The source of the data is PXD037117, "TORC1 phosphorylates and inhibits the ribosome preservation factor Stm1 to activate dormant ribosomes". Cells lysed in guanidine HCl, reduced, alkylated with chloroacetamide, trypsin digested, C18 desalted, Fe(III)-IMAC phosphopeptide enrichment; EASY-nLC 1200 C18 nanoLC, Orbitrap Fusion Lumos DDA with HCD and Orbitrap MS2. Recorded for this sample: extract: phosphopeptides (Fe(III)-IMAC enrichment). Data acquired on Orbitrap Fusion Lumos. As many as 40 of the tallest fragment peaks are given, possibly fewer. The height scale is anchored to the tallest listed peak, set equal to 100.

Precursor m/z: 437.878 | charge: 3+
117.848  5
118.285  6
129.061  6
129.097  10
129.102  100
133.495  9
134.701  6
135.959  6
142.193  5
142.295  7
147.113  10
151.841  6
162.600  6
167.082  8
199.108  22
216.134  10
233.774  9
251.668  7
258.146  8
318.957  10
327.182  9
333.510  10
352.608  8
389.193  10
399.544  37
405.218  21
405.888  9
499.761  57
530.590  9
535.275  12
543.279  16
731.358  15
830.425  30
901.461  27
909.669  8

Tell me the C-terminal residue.
Lysine (K)

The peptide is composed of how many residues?
11 residues.

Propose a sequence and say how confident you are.
KSPAVS[+79.9663]EEKEK
Match probability: 99%

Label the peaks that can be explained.
147.113 [y1] | 216.134 [b2] | 129.102 [y1-H2O] | 258.146 [y2-H2O] | 731.358 [y6-H3PO4] | 830.425 [y7-H3PO4] | 901.461 [y8-H3PO4] | 499.761 [y9-H3PO4 2+] | 543.279 [y10-H3PO4 2+] | 199.108 [b2-NH3] | 405.218 [prec-H3PO4 3+]

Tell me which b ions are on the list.
b2.